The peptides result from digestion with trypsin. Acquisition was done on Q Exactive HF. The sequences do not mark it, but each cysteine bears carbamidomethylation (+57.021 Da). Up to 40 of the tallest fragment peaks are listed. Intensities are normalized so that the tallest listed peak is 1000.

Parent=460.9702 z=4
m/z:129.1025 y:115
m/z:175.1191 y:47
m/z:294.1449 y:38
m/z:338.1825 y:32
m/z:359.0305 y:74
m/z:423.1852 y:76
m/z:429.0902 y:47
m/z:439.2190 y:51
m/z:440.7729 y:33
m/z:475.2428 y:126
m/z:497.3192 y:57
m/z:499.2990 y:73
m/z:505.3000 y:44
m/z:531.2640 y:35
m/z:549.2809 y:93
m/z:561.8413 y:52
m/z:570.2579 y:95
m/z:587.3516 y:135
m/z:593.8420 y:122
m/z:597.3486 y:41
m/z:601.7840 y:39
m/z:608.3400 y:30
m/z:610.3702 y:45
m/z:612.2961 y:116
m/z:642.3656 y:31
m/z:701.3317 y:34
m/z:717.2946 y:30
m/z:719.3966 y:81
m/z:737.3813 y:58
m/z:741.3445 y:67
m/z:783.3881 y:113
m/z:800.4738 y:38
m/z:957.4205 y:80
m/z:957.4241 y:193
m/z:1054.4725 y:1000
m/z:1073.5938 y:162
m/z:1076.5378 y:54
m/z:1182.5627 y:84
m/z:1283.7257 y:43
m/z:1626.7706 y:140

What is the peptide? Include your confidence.
  [+42.0106]-ATPEFAKPSEEHHYR (high, 99%)

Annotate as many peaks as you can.
175.1191 = y1, 338.1825 = y2, 475.2428 = y3, 612.2961 = y4, 741.3445 = y5, 957.4205 = y7, 1054.4725 = y8, 1182.5627 = y9, 1626.7706 = y13, 294.1449 = b3-H2O, 423.1852 = b4-H2O, 570.2579 = b5-H2O, 717.2946 = internal PSEEHH

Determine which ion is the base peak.
The m/z 1054.4725 peak is y8, meaning the last 8 residues (PSEEHHYR), charge 1+.

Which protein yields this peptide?
Ysc84 actin-binding domain-containing protein (CHLRE_06g264050v5, A8HX11), residues 2 to 16.

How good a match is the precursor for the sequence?
Taking 460.9708 as the calculated m/z, the error equals -1.3 ppm.